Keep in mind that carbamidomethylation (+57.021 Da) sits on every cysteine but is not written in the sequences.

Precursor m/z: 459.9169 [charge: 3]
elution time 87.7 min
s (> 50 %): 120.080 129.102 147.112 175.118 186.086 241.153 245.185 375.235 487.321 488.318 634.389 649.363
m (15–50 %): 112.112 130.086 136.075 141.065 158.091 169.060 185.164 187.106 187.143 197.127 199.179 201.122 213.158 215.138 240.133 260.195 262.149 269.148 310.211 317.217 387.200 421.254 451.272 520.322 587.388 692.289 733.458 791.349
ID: ADDKFDVVILSR
Confidence: secure
Modifications: none
Chemical formula: C61H100N16O20
Precursor mass error: -0.8 ppm
Order not fixed by the main ion series: A1-D6
What each peak is:
120.080,Imm-F
488.318,y4
375.235,y3
175.118,y1
791.349,b7
169.060,b2-H2O
262.149,y2
587.388,y5
692.289,b6
158.091,y1-NH3

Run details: The proteins were cleaved with trypsin. Peptides were fragmented with HCD and the spectra were recorded on Q Exactive Plus.